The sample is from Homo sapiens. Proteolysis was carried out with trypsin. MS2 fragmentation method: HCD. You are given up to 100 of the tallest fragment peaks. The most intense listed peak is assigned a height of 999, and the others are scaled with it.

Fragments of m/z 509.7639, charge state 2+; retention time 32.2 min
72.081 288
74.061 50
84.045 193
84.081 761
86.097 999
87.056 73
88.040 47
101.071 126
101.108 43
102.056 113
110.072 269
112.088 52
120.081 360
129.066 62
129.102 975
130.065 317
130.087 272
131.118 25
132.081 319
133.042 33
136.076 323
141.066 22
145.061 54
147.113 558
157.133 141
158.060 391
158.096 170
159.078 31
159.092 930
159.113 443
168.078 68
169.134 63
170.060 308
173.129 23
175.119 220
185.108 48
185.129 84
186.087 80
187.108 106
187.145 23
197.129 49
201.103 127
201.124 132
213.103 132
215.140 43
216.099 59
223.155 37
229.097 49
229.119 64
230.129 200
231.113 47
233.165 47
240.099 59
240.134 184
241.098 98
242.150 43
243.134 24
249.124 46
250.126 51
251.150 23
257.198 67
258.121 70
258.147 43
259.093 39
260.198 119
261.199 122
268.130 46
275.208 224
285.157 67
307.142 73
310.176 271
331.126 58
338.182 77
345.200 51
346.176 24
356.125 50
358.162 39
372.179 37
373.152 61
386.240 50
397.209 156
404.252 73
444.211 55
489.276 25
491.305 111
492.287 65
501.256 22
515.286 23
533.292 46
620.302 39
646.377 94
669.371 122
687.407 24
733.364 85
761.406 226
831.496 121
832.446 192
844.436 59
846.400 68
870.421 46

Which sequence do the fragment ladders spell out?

For the precursor at m/z 509.7639 in charge state 2+, the neutral mass is 1017.513 Da.

y series, read from the C-terminus, beginning at water plus a proton (19.018):
y1 147.113: +128.095 = K
y2 275.208: +128.095 = K
y3 404.252: +129.044 = E
y4 533.292: +129.040 = E
y5 646.377: +113.085 = L/I
y6 761.406: +115.029 = D
y7 832.446: +71.040 = A
Difference between MH+ and the last y ion: 186.07 = W

b series, read from the N-terminus, starting from a proton (1.007):
b2 258.121: +257.114 = possibly A + W, or E + Q
b3 373.152: +115.031 = D

matched_peptide = WADLEEKK; calculated_mass = 1017.513 Da. The ladders do not distinguish L from I.

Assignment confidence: 0.99
Annotated peaks:
| m/z | ion |
|---|---|
| 84.045 | imm. E-H2O |
| 84.081 | imm. K-NH3 |
| 86.097 | imm. L/I |
| 88.040 | imm. D |
| 101.108 | imm. K |
| 102.056 | imm. E |
| 129.102 | y1-H2O |
| 130.087 | y1-NH3 |
| 147.113 | y1 |
| 159.092 | imm. W |
| 230.129 | a2 |
| 257.198 | y2-H2O |
| 258.121 | b2 |
| 258.147 | y4-H2O^2+ |
| 275.208 | y2 |
| 358.162 | int. DLE |
| 372.179 | int. LEE |
| 373.152 | b3 |
| 386.240 | y3-H2O |
| 404.252 | y3 |
| 501.256 | p-NH3^2+ |
| 515.286 | y4-H2O |
| 533.292 | y4 |
| 646.377 | y5 |
| 761.406 | y6 |
| 832.446 | y7 |